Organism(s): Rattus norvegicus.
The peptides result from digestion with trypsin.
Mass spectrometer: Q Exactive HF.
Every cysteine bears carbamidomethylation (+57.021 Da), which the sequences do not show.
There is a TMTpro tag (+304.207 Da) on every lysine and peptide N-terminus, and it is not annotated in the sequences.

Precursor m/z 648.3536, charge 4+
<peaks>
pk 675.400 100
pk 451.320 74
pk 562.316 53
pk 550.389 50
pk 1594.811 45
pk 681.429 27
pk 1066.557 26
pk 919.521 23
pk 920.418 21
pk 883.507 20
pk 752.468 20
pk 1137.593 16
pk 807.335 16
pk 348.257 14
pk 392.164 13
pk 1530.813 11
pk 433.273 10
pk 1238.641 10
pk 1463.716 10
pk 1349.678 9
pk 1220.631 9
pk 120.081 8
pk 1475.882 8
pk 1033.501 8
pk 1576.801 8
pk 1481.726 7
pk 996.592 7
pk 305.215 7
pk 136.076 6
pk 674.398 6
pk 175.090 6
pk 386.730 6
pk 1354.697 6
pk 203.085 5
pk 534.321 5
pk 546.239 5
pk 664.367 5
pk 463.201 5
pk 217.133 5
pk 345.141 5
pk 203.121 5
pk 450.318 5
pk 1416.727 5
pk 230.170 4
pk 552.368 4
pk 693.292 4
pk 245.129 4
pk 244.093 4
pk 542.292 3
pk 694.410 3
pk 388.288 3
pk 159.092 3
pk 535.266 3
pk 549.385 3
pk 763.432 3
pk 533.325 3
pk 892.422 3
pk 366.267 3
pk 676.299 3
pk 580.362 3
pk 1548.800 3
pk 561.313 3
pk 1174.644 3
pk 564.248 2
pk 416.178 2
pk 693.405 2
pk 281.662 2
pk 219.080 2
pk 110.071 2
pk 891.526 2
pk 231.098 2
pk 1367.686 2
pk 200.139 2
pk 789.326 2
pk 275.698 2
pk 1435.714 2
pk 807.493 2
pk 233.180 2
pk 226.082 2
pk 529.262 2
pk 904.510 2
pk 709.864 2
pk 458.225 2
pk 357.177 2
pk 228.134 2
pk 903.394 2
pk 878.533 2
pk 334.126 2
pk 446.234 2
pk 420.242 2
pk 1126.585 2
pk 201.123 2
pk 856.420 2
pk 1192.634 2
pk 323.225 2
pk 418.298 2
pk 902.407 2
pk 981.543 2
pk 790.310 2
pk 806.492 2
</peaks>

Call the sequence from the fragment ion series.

With m/z 648.3536 and charge 4+, the precursor has a neutral mass of 2589.385 Da.

y series | from C-terminus | start H2O + H+ (19.018):
y1 451.320: +432.302 = K(+304.21)
y2 550.389: +99.069 = V
y3 681.429: +131.040 = M
y4 752.468: +71.039 = A
y5 883.507: +131.039 = M
y6 996.592: +113.085 = L/I
Subtracting the last y ion from MH+: 1593.80 = a gap, not read here

b ladder from the N-terminus, baseline proton = 1.007:
b1 433.273: +432.266 = Q with the terminal +304.21
b2 562.316: +129.043 = E
b3 675.400: +113.084 = L/I
b5 919.521: +244.121 = possibly F + P, or L/I + M (order not shown)
b6 1066.557: +147.036 = M(+15.99)
b7 1137.593: +71.036 = A
b8 1238.641: +101.048 = T
b9 1367.686: +129.045 = E
b10 1481.726: +114.040 = N
b11 1594.811: +113.085 = L/I

Combined: QEL(244.121 Da)M[+15.9949]ATENLLMAMVK. These steps give only the mass of each gap. L is written for L/I.

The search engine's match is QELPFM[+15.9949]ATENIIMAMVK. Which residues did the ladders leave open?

244.121: PF, 244.121 by calculation
The peptide's calculated mass is 2589.387 Da.

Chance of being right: 0.99
Fragment ions: 120.081 is Imm-F; 175.090 is int(MA-CO); 200.139 is int(NI-CO); 203.085 is int(MA); 217.133 is int(PF-CO); 219.080 is int(M[+15.9949]A); 226.082 is int(EN-H2O); 228.134 is int(NI); 231.098 is int(TE); 244.093 is int(EN); 245.129 is int(PF); 275.698 is y2++; 305.215 is tag ion; 334.126 is int(MAM); 345.141 is int(TEN); 357.177 is int(ENI); 392.164 is int(PFM[+15.9949]); 416.178 is int(ATEN); 433.273 is b1+; 451.320 is y1+; 458.225 is int(TENI); 463.201 is int(PFM[+15.9949]A); 534.321 is a2+; 550.389 is y2+; 562.316 is b2+; 564.248 is int(PFM[+15.9949]AT); 675.400 is b3+; 681.429 is y3+; 693.292 is int(PFM[+15.9949]ATE); 752.468 is y4+; 883.507 is y5+; 891.526 is a5+; 919.521 is b5+; 996.592 is y6+; 1066.557 is b6+; 1137.593 is b7+; 1174.644 is b8-CH4SO+; 1220.631 is b8-H2O+; 1238.641 is b8+; 1349.678 is b9-H2O+; 1367.686 is b9+; 1463.716 is b10-H2O+; 1481.726 is b10+; 1530.813 is b11-CH4SO+; 1576.801 is b11-H2O+; 1594.811 is b11+